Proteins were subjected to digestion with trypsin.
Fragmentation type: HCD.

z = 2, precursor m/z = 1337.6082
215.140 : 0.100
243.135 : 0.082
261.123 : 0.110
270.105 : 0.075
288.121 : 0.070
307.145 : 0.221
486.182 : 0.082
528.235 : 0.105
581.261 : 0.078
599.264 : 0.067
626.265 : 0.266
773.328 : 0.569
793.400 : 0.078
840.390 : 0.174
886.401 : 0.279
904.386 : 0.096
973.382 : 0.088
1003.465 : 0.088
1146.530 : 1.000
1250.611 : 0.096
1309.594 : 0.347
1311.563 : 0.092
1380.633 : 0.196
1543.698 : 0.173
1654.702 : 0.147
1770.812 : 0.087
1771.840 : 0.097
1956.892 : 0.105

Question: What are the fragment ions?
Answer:
y2: 307.15
y5: 626.27
y6: 773.33
y9: 1146.53
y10: 1309.59
y11: 1380.63
y12: 1543.70
y14: 1770.81
y16: 1956.89
b2: 243.14
b9: 904.39
b10: 1003.47
b5-H2O: 528.24
b6-H2O: 599.26
a2: 215.14
internal YP: 261.12
internal TGE: 288.12

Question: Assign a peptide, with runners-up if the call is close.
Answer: EITDSATGEVQYAYPYIFGFDC[Carbamidomethyl]K [0.99]